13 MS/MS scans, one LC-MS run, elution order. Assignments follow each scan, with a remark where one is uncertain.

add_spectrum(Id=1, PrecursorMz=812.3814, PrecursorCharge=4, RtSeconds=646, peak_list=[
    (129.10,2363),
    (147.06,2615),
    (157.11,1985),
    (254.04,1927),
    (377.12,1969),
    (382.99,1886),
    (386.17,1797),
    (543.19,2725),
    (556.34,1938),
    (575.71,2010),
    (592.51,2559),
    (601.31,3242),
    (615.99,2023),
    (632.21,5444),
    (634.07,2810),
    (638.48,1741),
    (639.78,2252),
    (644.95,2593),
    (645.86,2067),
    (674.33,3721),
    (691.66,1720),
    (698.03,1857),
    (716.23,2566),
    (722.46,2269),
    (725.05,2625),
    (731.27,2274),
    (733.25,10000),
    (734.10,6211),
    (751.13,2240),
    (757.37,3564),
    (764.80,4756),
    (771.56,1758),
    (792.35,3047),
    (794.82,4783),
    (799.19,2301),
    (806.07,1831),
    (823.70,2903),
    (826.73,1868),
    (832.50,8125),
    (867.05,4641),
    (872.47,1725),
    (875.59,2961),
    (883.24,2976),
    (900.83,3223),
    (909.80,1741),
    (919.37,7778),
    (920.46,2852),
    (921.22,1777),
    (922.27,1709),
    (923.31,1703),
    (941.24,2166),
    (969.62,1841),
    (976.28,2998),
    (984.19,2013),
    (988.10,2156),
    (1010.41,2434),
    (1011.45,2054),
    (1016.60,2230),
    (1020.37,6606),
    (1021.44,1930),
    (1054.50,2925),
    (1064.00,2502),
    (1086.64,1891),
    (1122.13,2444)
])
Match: KVSNTASTTSHMTTTN(+0.98)SSNSSTTSVTTQQQK
Confidence: unlikely
Alternatives: KVSNTASTTSHMTTTNSSN(+0.98)SSTTSVTTQQQK, unlikely; KVSN(+0.98)TASTTSHMTTTNSSNSSTTSVTTQQQK, unlikely
The doubt is over which residue is modified.
Peak labels for the first candidate: 147.06 y1+; 601.31 b6+; 632.21 y5+; 716.23 y6-NH3+; 733.25 y6+; 734.10 y6+ isotope; 757.37 y21+++; 792.35 y15++; 832.50 b16++ or y7+; 900.83 y17++; 919.37 y8+; 920.46 y8+ isotope; 976.28 b19++; 1020.37 y9+; 1021.44 y9+ isotope; 1054.50 b21-H2O++

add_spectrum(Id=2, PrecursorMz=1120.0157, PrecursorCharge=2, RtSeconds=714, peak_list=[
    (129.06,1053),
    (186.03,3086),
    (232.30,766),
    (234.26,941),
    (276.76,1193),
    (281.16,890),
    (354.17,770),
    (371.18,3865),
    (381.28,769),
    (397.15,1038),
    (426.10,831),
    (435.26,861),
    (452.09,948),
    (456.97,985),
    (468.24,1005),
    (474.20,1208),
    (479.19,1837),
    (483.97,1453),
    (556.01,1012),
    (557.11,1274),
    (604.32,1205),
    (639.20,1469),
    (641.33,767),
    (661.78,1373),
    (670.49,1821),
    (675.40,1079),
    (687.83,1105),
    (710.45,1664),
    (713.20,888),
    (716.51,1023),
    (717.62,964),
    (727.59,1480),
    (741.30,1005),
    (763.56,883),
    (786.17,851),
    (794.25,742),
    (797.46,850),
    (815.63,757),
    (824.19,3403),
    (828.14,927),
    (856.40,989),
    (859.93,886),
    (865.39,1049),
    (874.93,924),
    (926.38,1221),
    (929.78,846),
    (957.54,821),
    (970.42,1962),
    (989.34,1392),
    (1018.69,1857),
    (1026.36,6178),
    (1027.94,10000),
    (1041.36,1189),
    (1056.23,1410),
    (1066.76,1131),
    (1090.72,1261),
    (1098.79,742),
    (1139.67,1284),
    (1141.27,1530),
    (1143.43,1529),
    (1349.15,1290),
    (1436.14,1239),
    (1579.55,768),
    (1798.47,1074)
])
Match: GKPSADGGATGAAGN(+0.98)ATGSGGSQFSK
Confidence: confident
Alternatives: none
Peak labels: 129.06 y1-H2O+; 186.03 b2+; 234.26 y2+; 381.28 y3+; 556.01 b6+; 710.45 y7+; 713.20 a9+; 741.30 b9+; 794.25 b20++; 797.46 y8+; 824.19 b10-H2O+; 970.42 b12+; 1026.36 y11+; 1027.94 y24++; 1041.36 b13+; 1141.27 y12+

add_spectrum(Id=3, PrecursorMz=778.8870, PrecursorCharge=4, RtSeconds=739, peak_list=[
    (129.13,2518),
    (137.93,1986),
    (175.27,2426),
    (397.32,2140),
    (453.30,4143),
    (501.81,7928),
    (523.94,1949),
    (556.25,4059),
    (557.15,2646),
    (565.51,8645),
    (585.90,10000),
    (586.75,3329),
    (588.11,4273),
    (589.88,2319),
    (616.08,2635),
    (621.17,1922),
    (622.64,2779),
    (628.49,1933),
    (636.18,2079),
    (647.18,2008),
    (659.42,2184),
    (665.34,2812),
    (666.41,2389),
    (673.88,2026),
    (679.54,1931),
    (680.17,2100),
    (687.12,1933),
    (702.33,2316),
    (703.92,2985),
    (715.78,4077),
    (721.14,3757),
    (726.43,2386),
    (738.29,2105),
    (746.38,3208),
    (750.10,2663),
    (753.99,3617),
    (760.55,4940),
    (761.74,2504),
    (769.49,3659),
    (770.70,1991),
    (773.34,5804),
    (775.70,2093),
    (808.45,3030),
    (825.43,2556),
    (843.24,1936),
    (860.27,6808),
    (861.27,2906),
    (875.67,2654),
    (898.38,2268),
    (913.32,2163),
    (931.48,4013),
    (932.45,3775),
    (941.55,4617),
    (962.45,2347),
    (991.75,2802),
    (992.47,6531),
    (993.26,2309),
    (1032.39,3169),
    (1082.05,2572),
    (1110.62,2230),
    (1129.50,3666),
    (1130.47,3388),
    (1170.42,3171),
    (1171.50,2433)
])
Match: NKPRPSQPPPAPPSN(+0.98)GSGGGTPTASNANTPTR isolated at M+1
Confidence: probable
Alternatives: none
Peak labels: 175.27 y1+; 453.30 b8++; 501.81 b9++; 585.90 b11++; 588.11 y5+; 659.42 y6+; 680.17 b6+; 726.43 b14++; 773.34 y7+; 808.45 b7+; 843.24 y8-NH3+; 860.27 y8+; 861.27 y8+ isotope; 913.32 y9-H2O+ or b19++; 931.48 y9+; 941.55 b20++; 962.45 y21-H2O++; 992.47 b21++; 1032.39 y10+; 1082.05 b23-H2O++; 1129.50 y11+; 1170.42 b11+ or b25++

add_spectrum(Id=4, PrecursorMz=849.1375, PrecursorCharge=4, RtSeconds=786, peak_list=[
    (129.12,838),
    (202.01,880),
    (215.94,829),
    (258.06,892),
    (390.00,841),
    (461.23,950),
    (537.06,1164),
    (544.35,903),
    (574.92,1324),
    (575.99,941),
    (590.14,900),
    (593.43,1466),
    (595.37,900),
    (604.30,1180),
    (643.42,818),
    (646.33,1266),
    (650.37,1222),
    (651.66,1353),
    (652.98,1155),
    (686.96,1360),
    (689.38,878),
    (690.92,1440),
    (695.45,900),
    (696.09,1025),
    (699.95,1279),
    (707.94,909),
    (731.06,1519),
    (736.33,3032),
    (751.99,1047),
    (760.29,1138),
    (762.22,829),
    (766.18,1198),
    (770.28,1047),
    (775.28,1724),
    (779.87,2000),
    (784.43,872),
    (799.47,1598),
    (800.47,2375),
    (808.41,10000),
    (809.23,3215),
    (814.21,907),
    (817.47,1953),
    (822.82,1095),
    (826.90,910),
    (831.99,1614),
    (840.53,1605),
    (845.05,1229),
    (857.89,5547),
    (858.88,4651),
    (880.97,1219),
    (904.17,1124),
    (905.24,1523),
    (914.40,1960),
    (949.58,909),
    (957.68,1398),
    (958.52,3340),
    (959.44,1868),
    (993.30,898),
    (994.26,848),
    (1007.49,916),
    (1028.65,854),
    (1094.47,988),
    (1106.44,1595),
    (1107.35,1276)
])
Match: GPSPNTHTTGGVTNSASLVGSGN(+0.98)NSGHSGNANANEK
Confidence: likely
Alternatives: GPSPNTHTTGGVTNSASLVGSGNN(+0.98)SGHSGNANANEK, unlikely
The doubt is over which residue is modified.
Peak labels for the first candidate: 258.06 y2-H2O+; 390.00 y3+; 461.23 y4+; 537.06 b6-NH3+; 574.92 y5+; 646.33 y6+; 736.33 y15++; 760.29 y7+; 779.87 y16++; 808.41 y17++; 840.53 b18++; 857.89 y18++; 904.17 y9+; 914.40 y19++; 957.68 y20++; 993.30 y21++; 1106.44 b12+; 1107.35 b12+ isotope

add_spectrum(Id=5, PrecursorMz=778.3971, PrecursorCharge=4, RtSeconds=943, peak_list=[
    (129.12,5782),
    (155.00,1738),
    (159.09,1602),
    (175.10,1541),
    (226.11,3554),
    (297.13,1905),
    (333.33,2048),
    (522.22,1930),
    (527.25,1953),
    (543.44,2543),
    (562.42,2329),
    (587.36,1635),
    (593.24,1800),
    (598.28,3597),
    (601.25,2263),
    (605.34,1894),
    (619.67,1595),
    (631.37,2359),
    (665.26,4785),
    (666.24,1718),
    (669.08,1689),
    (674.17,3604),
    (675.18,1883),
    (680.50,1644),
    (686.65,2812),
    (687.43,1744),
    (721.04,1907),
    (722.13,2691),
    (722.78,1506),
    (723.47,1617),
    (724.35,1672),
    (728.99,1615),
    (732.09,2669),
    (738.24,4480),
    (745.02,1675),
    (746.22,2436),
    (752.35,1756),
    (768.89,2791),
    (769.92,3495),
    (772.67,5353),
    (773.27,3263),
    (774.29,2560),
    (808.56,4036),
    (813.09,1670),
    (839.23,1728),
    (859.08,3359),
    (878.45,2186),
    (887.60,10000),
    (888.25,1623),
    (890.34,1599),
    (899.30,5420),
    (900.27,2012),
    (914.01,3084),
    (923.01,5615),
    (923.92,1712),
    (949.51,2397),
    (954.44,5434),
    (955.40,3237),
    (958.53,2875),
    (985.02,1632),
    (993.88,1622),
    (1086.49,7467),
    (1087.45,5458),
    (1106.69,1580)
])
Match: SKEN(+0.98)DVPGAPGAAAAGTATASAKPGPAAATTTATK
Confidence: likely
Alternatives: none
Peak labels: 129.12 y1-H2O+; 527.25 b11++; 598.28 b13++; 674.17 b6+; 675.18 b6+ isotope; 738.24 y26+++; 772.67 y17++; 808.56 y18++; 859.08 y19++; 887.60 y20++; 899.30 b9+; 900.27 b9+ isotope; 923.01 y21++ or y32+++; 958.53 y22++; 993.88 y23++; 1086.49 y12+; 1087.45 y12+ isotope; 1106.69 y26++

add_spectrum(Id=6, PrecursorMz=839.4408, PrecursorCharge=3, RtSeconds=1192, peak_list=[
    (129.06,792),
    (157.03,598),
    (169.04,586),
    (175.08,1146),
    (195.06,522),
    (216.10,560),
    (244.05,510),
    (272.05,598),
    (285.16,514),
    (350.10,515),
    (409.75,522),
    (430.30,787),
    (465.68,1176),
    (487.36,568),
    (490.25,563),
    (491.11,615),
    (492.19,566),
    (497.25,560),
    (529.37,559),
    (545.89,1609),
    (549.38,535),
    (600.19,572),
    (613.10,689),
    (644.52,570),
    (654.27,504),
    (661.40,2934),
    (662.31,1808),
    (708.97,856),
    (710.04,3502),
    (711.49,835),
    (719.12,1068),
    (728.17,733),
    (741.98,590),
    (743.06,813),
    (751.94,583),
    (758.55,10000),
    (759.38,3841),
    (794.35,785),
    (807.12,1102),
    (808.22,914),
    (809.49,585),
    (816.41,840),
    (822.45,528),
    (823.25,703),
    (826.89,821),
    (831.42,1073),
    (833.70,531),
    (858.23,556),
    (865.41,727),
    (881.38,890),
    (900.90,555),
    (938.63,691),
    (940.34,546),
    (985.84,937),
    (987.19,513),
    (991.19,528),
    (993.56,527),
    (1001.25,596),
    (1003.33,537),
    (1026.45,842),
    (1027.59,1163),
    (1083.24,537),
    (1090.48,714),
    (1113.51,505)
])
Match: TTN(+0.98)GDGVAAAAAPPPPTPAVQGSALKR
Confidence: probable
Alternatives: none
Peak labels: 157.03 y1-H2O+; 175.08 y1+; 285.16 y2-H2O+; 465.68 b11++ or y9++; 487.36 y4+; 490.25 b5+; 661.40 y13++; 710.04 y14++; 758.55 y15++; 831.42 a10+; 985.84 y21++; 1026.45 y10+

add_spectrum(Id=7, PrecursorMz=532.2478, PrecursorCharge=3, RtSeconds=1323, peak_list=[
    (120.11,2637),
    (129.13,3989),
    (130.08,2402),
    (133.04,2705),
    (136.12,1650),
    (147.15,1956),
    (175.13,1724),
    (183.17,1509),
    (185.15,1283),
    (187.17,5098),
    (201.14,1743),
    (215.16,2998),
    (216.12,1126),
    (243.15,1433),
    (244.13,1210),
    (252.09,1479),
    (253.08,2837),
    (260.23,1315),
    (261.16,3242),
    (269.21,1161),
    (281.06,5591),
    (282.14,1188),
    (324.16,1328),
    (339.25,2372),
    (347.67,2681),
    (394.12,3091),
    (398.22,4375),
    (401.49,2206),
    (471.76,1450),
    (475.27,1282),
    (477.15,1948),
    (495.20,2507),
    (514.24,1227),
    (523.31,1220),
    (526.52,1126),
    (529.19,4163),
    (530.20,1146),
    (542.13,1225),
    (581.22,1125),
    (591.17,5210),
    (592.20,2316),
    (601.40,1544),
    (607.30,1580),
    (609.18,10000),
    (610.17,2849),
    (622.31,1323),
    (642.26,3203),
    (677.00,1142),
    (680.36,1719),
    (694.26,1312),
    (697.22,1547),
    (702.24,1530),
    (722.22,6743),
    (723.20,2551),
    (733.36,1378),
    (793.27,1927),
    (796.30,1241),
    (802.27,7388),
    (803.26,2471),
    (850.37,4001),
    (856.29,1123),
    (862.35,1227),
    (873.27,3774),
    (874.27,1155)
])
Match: C(+39.99)HLTNIAC(+57.02)LMHNK
Confidence: likely
Alternatives: none
Peak labels: 129.13 y1-H2O+; 147.15 y1+; 253.08 a2+; 261.16 y2+; 281.06 b2+; 394.12 b3+; 398.22 y3+; 477.15 b8++ or b4-H2O+; 495.20 b4+; 526.52 precursor-H2O+++; 529.19 y4+; 530.20 y4+ isotope; 581.22 a5+; 591.17 b5-H2O+; 601.40 y10++; 609.18 b5+; 610.17 b5+ isotope; 642.26 y5+; 722.22 b6+; 723.20 b6+ isotope; 793.27 b7+; 802.27 y6+; 803.26 y6+ isotope; 873.27 y7+; 874.27 y7+ isotope

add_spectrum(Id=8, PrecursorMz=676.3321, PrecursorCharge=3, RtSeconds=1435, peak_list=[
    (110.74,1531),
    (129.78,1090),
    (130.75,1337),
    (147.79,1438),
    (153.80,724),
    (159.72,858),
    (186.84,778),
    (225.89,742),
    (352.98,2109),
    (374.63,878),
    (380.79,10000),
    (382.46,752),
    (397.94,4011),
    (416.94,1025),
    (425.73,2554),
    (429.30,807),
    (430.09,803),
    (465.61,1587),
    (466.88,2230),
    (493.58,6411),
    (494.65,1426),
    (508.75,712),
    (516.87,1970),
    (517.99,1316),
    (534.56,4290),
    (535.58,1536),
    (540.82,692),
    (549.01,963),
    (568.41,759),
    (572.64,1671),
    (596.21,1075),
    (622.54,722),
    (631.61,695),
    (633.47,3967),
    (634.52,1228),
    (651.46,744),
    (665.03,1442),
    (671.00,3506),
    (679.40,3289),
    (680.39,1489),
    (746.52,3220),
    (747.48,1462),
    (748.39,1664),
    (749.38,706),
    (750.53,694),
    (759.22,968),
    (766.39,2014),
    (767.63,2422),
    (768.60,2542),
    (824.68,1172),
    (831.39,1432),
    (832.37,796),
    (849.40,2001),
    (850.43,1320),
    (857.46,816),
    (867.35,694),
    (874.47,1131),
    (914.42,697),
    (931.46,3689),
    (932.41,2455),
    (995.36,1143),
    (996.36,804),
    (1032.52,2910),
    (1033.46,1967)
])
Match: C(+39.99)VHIWSTQTGQLVHSYK
Confidence: likely
Alternatives: none
Peak labels: 493.58 b4+; 494.65 b4+ isotope; 516.87 y9++; 534.56 y4+; 535.58 y4+ isotope; 549.01 b9++; 568.41 b10-H2O++; 622.54 y11-H2O++; 631.61 y11++; 633.47 y5+; 634.52 y5+ isotope; 651.46 a5+; 679.40 b5+; 680.39 b5+ isotope; 746.52 y6+; 748.39 b6-H2O+; 749.38 b6-H2O+ isotope; 766.39 b6+; 824.68 y14++; 849.40 b7-H2O+; 850.43 b7-H2O+ isotope; 857.46 y7-NH3+; 867.35 b7+; 874.47 y7+; 931.46 y8+; 932.41 y8+ isotope; 995.36 b8+; 996.36 b8+ isotope; 1032.52 y9+; 1033.46 y9+ isotope

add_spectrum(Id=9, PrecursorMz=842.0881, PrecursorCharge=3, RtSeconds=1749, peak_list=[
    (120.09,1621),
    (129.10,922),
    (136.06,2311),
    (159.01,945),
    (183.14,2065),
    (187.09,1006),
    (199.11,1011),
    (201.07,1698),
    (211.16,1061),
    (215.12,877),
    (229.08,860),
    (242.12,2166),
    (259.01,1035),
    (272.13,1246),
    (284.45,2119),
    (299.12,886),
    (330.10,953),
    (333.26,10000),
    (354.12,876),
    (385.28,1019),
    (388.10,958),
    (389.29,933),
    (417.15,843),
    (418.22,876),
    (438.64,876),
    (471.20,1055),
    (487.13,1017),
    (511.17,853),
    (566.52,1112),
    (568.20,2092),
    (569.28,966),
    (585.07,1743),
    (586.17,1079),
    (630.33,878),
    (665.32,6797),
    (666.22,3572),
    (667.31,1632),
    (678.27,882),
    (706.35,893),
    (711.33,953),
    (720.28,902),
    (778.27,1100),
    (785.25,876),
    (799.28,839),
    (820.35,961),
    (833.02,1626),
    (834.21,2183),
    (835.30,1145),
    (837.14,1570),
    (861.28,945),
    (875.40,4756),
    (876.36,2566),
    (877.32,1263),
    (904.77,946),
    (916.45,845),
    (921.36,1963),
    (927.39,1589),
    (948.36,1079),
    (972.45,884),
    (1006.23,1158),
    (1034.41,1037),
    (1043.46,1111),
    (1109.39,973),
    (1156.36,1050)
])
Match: LSPIMQDYIAEEEEPLPPPQAR isolated at M+1
Confidence: probable
Alternatives: none
Peak labels: 136.06 imm. Y; 183.14 b2-H2O+; 201.07 b2+; 229.08 y2-NH3+; 333.26 y6++; 471.20 y4+; 568.20 y5+; 569.28 y5+ isotope; 665.32 y6+; 666.22 y6+ isotope; 778.27 y7+; 785.25 b7+; 875.40 y8+; 876.36 y8+ isotope; 927.39 y16++; 948.36 b8+; 1043.46 b9-H2O+

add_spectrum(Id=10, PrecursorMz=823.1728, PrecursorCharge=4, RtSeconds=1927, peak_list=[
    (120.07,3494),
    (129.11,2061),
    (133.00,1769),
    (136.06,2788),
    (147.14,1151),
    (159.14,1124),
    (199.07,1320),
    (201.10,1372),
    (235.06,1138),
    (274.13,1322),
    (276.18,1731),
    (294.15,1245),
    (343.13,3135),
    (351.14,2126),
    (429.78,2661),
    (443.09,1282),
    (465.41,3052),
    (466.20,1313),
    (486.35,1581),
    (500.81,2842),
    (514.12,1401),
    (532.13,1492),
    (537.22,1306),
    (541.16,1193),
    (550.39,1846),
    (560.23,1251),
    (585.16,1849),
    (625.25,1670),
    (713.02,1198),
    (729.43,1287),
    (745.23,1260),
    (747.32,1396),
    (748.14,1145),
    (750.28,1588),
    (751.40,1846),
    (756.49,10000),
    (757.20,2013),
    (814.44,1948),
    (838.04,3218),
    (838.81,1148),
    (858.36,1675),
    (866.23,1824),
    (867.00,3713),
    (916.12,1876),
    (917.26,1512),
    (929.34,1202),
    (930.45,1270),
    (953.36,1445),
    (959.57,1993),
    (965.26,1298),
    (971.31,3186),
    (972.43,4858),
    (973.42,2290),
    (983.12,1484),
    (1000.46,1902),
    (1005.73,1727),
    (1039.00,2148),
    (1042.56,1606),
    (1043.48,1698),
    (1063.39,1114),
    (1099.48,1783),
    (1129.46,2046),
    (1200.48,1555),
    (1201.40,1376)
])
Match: FQQGVANLAAVC(+57.02)LSVGYPTIASAPHSIAN(+0.98)GFK
Confidence: confident
Alternatives: none
Peak labels: 120.07 imm. F; 129.11 y1-H2O+; 136.06 imm. Y; 147.14 y1+; 276.18 b2+ or y2-H2O+; 294.15 y2+; 351.14 y3+; 443.09 b4-H2O+; 465.41 b9++; 486.35 y9++; 537.22 y5+; 560.23 b5+; 745.23 b7+; 756.49 y15++; 838.04 y16++; 858.36 b8+; 866.23 y17++; 916.12 y18++; 929.34 b9+; 953.36 y9-H2O+; 959.57 y19++; 971.31 y9+; 972.43 a10+; 1000.46 b10+; 1005.73 y30+++; 1042.56 y10+; 1099.48 b11+; 1129.46 y11+; 1200.48 y12+; 1201.40 y12+ isotope

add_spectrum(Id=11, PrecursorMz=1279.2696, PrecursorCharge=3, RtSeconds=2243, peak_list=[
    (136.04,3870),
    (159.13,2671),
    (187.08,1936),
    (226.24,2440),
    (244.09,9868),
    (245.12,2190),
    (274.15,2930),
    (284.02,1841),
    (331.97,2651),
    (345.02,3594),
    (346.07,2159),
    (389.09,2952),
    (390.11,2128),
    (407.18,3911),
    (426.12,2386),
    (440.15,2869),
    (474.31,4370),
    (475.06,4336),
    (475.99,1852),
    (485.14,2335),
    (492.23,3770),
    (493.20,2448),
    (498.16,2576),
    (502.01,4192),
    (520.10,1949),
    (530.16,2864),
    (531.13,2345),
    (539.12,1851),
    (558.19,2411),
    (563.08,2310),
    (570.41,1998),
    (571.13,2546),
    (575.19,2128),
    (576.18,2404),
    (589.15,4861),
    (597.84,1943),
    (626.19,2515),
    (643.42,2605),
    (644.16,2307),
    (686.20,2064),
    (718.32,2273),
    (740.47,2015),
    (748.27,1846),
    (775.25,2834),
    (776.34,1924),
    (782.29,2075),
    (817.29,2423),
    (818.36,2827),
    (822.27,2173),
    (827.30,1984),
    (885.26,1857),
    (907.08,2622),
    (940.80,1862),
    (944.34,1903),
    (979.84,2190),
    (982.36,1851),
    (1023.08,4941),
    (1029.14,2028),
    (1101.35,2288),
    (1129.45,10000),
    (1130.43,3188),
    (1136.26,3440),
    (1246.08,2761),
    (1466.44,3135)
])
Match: not identified

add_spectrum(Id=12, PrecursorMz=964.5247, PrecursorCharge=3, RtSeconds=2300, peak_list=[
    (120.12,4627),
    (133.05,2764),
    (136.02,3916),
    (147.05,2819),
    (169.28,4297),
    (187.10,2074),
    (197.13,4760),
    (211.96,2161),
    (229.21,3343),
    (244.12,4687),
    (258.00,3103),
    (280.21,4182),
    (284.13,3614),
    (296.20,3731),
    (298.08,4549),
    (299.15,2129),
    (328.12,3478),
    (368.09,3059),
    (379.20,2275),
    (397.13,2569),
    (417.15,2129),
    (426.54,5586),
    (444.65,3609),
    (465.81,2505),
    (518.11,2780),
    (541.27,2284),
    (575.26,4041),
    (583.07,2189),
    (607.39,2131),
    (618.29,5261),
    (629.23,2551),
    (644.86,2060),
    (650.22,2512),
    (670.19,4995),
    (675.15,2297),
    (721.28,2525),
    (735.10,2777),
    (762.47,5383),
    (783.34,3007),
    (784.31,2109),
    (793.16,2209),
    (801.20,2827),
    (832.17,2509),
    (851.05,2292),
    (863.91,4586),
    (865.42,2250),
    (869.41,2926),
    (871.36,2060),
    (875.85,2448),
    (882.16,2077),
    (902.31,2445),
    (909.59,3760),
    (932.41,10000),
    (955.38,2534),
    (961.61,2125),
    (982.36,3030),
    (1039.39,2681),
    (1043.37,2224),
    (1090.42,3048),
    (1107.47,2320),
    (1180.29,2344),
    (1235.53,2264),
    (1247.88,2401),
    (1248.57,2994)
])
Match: VPVTPNLN(+0.98)GTILC(+57.02)YLPVHC(+57.02)IQQLLK
Confidence: likely
Alternatives: VPVTPNLNGTILC(+57.02)YLPVHC(+57.02)IQQLLK isolated at M+1, unlikely; VPVTPN(+0.98)LNGTILC(+57.02)YLPVHC(+57.02)IQQLLK, unlikely
Peak labels for the first candidate: 136.02 imm. Y; 147.05 y1+; 169.28 a2+; 187.10 y3++; 197.13 b2+; 296.20 b3+; 379.20 b4-H2O+; 397.13 b4+; 629.23 y5+; 675.15 y11++; 721.28 b7+; 762.47 y19+++; 865.42 a9+; 902.31 y7+; 1039.39 y8+; 1107.47 b11+; 1235.53 y10+; 1248.57 y21++

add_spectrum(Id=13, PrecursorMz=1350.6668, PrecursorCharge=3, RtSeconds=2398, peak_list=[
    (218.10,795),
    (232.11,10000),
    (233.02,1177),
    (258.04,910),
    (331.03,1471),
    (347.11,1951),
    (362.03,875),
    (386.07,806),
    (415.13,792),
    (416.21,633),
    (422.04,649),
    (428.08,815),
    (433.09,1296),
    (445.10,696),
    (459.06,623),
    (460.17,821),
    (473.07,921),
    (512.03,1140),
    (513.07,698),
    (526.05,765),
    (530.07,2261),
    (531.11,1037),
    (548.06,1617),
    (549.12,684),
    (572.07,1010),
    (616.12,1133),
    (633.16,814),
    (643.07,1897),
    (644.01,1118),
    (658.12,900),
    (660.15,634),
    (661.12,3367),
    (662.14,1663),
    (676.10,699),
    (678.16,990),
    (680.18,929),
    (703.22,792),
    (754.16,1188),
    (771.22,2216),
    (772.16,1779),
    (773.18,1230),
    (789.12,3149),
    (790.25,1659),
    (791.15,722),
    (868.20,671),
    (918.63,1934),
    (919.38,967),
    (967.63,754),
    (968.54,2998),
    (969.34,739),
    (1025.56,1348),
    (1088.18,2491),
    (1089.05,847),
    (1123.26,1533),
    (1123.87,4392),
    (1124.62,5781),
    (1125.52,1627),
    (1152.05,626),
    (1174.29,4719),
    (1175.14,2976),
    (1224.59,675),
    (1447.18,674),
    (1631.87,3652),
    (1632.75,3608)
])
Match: GC(+57.02)GSADLQPC(+57.02)LGQFLVTPVDVTSRPSSC(+57.02)LINFLLN(+0.98)GR
Confidence: possible
Alternatives: none
Peak labels: 218.10 b2+; 232.11 y2+; 331.03 b7++; 347.11 y3+; 362.03 b4+; 415.13 b5-H2O+; 433.09 b5+; 460.17 y4+; 530.07 b6-H2O+; 531.11 b6-H2O+ isotope; 548.06 b6+; 549.12 b6+ isotope; 633.16 a7+; 661.12 b7+; 662.14 b7+ isotope; 703.22 y6-NH3+; 771.22 b8-H2O+; 789.12 b8+; 790.25 b8+ isotope; 918.63 y16++; 1025.56 y18++; 1088.18 y29+++; 1123.87 y20++; 1124.62 y30-H2O+++; 1174.29 y21++

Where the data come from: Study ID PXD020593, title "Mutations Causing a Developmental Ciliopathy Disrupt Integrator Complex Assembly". The study covers Drosophila melanogaster and Homo sapiens. Recorded for this sample: strain: S2. Cleaved with trypsin. Measured on Orbitrap Fusion. Fragment masses are of low resolution, good to about 0.5 m/z.